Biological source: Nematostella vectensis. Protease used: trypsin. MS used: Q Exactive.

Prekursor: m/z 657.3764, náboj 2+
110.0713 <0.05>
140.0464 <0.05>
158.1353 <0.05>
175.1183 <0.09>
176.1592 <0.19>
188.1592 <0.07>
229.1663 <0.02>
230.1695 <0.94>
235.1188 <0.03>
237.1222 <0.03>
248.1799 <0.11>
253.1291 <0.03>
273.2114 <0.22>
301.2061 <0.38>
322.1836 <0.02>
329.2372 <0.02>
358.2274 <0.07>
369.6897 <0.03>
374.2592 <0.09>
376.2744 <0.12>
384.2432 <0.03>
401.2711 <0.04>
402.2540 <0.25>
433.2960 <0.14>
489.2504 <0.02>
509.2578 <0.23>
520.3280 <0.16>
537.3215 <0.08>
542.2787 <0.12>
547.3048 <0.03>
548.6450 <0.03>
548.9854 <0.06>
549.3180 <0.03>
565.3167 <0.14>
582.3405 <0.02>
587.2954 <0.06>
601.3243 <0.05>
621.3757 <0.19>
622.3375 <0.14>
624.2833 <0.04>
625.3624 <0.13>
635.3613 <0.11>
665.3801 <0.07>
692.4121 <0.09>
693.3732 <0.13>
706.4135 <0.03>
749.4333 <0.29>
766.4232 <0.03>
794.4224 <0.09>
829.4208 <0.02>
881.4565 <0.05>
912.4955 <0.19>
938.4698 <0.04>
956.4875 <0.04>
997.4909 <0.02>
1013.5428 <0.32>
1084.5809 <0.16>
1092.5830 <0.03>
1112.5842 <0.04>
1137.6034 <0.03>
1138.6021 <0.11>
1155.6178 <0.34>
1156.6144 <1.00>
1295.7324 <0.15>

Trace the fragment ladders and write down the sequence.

With m/z 657.3764 and charge 2+, the precursor has a neutral mass of 1312.738 Da.

y series read C-terminus first; origin at water plus a proton (19.018):
y1 376.2744: +357.2566 = K(+229.16)
y2 433.2960: +57.0216 = G
y3 520.3280: +87.0320 = S
y4 621.3757: +101.0477 = T
y5 692.4121: +71.0364 = A
y6 749.4333: +57.0212 = G
y7 912.4955: +163.0622 = Y
y8 1013.5428: +101.0473 = T
Last y ion to MH+: 300.20 = A with the terminal +229.16

b-ion series, N-terminus onward, starting at 1.007 (a proton):
b1 301.2061: +300.1988 = A with the terminal +229.16
b2 402.2540: +101.0479 = T
b3 565.3167: +163.0627 = Y
b4 622.3375: +57.0208 = G
b5 693.3732: +71.0357 = A
b6 794.4224: +101.0492 = T
b7 881.4565: +87.0341 = S
b8 938.4698: +57.0133 = G
From: last b ion; to: whole peptide (MH+ - H2O); difference: 357.27 = K(+229.16)

Peptide: [+229.1629]-ATYGATSGK[+229.1629] | calculated mass: 1312.739 Da.

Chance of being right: 99%
Interpreted peaks: 376.2744 = y1, 433.2960 = y2, 520.3280 = y3, 621.3757 = y4, 692.4121 = y5, 749.4333 = y6, 912.4955 = y7, 1013.5428 = y8, 301.2061 = b1, 402.2540 = b2, 565.3167 = b3, 622.3375 = b4, 693.3732 = b5, 794.4224 = b6, 881.4565 = b7, 938.4698 = b8, 384.2432 = b2-H2O, 547.3048 = b3-H2O, 273.2114 = a1, 374.2592 = a2, 537.3215 = a3, 665.3801 = a5, 766.4232 = a6, 230.1695 = cleaved tag